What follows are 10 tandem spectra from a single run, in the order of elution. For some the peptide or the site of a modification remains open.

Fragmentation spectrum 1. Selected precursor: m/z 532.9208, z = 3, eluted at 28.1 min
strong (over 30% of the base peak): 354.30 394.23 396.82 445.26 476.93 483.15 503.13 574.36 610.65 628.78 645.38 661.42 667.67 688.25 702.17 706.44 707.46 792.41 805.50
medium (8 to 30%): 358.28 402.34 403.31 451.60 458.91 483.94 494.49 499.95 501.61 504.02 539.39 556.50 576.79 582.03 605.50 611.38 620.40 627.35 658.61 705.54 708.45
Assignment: K[Carbamidomethyl]DSGSSSVFAESPGGK (35%); or KD[Carbamidomethyl]SGSSSVFAESPGGK (15%); or [Carbamidomethyl]-KDSGSSSVFAESPGGK (15%)
Same sequence; the site is what is uncertain.
Labelled peaks under the best match: 358.28 = y4, 574.36 = y6, 645.38 = y7, 792.41 = y8, 396.82 = y8++, 605.50 = y13++, 805.50 = b8, 403.31 = b8++, 476.93 = b9++, 620.40 = b12++, 627.35 = y7-H2O, 611.38 = b12-H2O++, 445.26 = y5 or b4, 576.79 = y12++ or b11++, 706.44 = y15++ or b7

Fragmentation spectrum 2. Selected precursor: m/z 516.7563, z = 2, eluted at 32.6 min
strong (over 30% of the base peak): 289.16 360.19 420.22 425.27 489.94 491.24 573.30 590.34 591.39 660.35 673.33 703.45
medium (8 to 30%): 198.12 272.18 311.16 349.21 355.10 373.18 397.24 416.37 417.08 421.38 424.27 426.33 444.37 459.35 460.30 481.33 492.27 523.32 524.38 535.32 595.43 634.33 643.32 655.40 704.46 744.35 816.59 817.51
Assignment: [Formyl]-SGSLSNVAGGR (75%); or SGS[Formyl]LSNVAGGR (10%)
Same sequence; the site is what is uncertain.
Labelled peaks under the best match: 289.16 = y3, 360.19 = y4, 573.30 = y6, 660.35 = y7, 373.18 = b4, 673.33 = b7, 744.35 = b8, 272.18 = y3-NH3, 643.32 = y7-NH3, 355.10 = b4-H2O, 655.40 = b7-H2O, 459.35 = y5 or y10++

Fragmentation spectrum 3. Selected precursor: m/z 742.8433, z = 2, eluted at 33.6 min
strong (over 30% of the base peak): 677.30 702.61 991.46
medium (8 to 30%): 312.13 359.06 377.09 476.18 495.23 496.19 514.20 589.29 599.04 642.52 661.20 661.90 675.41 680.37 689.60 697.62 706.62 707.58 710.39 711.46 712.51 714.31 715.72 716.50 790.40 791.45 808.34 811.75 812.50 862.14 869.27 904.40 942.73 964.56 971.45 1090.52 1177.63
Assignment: [Carbamidomethyl]-YSSVSNIYSDHR (60%)
Labelled peaks: 312.13 = y2, 514.20 = y4, 677.30 = y5, 790.40 = y6, 904.40 = y7, 991.46 = y8, 1090.52 = y9, 1177.63 = y10, 589.29 = y10++, 808.34 = b7, 971.45 = b8, 377.09 = b3-H2O, 476.18 = b4-H2O, 496.19 = y4-H2O or y8++, 791.45 = y6 M+1

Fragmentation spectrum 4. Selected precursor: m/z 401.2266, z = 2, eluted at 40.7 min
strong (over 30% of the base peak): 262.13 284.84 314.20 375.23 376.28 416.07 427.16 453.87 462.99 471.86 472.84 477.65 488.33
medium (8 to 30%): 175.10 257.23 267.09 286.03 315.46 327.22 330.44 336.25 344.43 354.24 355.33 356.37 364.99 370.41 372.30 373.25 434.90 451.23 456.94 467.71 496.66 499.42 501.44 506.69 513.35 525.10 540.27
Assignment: [Formyl]-GEVLISR (90%)
Precursor mass error: -0.7 ppm
Labelled peaks: 175.10 = y1, 262.13 = y2, 375.23 = y3, 488.33 = y4, 314.20 = b3, 427.16 = b4, 540.27 = b5, 376.28 = y3 M+1

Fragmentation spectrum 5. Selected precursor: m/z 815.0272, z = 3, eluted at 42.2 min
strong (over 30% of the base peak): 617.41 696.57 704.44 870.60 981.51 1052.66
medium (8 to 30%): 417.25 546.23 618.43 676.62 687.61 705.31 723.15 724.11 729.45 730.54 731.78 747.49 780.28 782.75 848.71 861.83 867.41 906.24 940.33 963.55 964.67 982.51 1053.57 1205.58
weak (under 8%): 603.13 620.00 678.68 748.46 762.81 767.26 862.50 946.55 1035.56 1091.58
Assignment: [Formyl]-NYNKQASEQNWANYSAEQNR (55%); or NYNK[Formyl]QASEQNWANYSAEQNR (20%)
Same sequence; the site is what is uncertain.
Labelled peaks under the best match: 417.25 = y3, 546.23 = y4, 617.41 = y5, 704.44 = y6, 867.41 = y7, 981.51 = y8, 1052.66 = y9, 620.00 = y10++, 747.49 = b6, 963.55 = b8, 1091.58 = b9, 1205.58 = b10, 696.57 = b11++, 870.60 = b14++, 1035.56 = y9-NH3, 729.45 = b6-H2O, 730.54 = b6-NH3, 946.55 = b8-NH3, 687.61 = b11-H2O++, 723.15 = b12-H2O++, 731.78 = b12++ or y12-H2O++, 780.28 = b13-H2O++ or b13-NH3++, 618.43 = y5 M+1, 705.31 = y6 M+1, 748.46 = b6 M+1, 982.51 = y8 M+1, 1053.57 = y9 M+1

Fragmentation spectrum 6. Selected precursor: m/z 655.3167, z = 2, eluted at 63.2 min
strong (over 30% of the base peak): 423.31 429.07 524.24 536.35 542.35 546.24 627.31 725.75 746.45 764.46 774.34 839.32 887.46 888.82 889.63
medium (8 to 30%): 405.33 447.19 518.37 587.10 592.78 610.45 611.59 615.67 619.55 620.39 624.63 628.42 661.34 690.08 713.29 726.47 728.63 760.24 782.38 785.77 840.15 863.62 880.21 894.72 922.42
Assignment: [Formyl]-SSEDVDIIFTR (75%); or SS[Formyl]EDVDIIFTR (5%)
Same sequence; the site is what is uncertain.
Labelled peaks under the best match: 423.31 = y3, 536.35 = y4, 764.46 = y6, 863.62 = y7, 447.19 = b4, 546.24 = b5, 661.34 = b6, 774.34 = b7, 887.46 = b8, 518.37 = y4-H2O, 429.07 = b4-H2O

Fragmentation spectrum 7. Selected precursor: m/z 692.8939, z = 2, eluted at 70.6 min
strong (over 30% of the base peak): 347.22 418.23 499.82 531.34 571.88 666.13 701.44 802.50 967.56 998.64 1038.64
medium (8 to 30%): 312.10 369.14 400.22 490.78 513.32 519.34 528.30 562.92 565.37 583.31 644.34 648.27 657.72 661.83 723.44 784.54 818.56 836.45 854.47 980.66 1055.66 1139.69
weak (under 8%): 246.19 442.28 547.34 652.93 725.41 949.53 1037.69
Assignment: [Formyl]-TLSGPVTGLLATAR (85%)
Precursor mass error: +0.8 ppm
Labelled peaks: 246.19 = y2, 347.22 = y3, 418.23 = y4, 531.34 = y5, 644.34 = y6, 701.44 = y7, 802.50 = y8, 998.64 = y10, 499.82 = y10++, 1055.66 = y11, 528.30 = y11++, 571.88 = y12++, 583.31 = b6, 854.47 = b9, 967.56 = b10, 1038.64 = b11, 1139.69 = b12, 400.22 = y4-H2O, 513.32 = y5-H2O, 784.54 = y8-H2O, 442.28 = y9-H2O++, 980.66 = y10-H2O, 490.78 = y10-H2O++, 1037.69 = y11-H2O, 519.34 = y11-H2O++, 562.92 = y12-H2O++, 312.10 = b3-H2O, 369.14 = b4-H2O, 565.37 = b6-H2O, 723.44 = b8-H2O, 836.45 = b9-H2O, 949.53 = b10-H2O

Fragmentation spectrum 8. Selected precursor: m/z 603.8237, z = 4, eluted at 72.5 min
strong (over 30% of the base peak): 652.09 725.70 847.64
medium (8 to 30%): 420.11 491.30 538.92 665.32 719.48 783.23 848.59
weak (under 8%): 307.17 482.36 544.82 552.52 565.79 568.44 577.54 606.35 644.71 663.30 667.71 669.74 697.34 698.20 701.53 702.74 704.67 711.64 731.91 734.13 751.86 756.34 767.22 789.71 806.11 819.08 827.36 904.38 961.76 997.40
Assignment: RLGANSGLH[Carbamidomethyl]IIIFDEIDAIC[Carbamidomethyl]K (40%); or [Carbamidomethyl]-RLGANSGLHIIIFDEIDAIC[Carbamidomethyl]K (25%)
Same sequence; the site is what is uncertain.
Labelled peaks under the best match: 307.17 = y2, 420.11 = y3, 491.30 = y4, 606.35 = y5, 719.48 = y6, 538.92 = b10++, 652.09 = b12++, 783.23 = b14++, 847.64 = b15++, 961.76 = b17++, 665.32 = b18+++, 725.70 = b13++ or y12++

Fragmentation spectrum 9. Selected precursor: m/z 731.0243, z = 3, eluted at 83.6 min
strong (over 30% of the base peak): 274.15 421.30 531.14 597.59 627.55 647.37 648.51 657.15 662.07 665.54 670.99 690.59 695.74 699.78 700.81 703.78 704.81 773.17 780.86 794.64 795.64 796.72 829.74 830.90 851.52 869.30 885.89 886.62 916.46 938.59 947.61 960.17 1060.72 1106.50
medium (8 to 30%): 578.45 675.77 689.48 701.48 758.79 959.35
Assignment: [Formyl]-IYQGTEADSIFSGFLIFPSA (15%); or IYQGTEADS[Formyl]IFSGFLIFPSA (15%); or IYQGT[Formyl]EADSIFSGFLIFPSA (10%)
Same sequence; the site is what is uncertain.
Labelled peaks under the best match: 274.15 = y3, 421.30 = y4, 647.37 = y6, 794.64 = y7, 851.52 = y8, 938.59 = y9, 1106.50 = b10, 627.55 = b11++, 670.99 = b12++, 699.78 = b13++, 773.17 = b14++, 829.74 = b15++, 885.89 = b16++, 959.35 = b17++, 795.64 = y7 M+1

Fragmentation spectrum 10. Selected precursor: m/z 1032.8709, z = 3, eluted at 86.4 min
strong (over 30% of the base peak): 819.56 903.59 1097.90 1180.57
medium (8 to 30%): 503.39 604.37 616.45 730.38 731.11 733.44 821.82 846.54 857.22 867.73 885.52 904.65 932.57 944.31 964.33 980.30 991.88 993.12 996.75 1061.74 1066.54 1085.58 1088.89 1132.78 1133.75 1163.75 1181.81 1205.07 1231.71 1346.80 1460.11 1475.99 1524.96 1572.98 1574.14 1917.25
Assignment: [Formyl]-IGHQELILEAVDLLC[Carbamidomethyl]ALNYGLETENLK (65%)
Labelled peaks: 503.39 = y4, 604.37 = y5, 733.44 = y6, 846.54 = y7, 903.59 = y8, 1066.54 = y9, 1180.57 = y10, 1524.96 = y13, 932.57 = b8, 1061.74 = b9, 1132.78 = b10, 1231.71 = b11, 616.45 = b11++, 1346.80 = b12, 730.38 = b13++, 1572.98 = b14, 1917.25 = b17, 1097.90 = b19++, 1475.99 = b26++, 885.52 = y8-H2O, 1088.89 = b19-H2O++, 819.56 = b7 or y14++, 1133.75 = b10 M+1, 1574.14 = b14 M+1

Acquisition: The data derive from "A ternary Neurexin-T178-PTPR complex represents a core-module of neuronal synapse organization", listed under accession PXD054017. Organisms in this study: Mus musculus and Rattus norvegicus. Conditions of this sample: material: brain membrane fraction; treatment: affinity purification with anti-RTN4R; method: Orbitrap Elite, CID top10. The proteins had been digested by trypsin. Fragment m/z values are accurate only to about 0.5.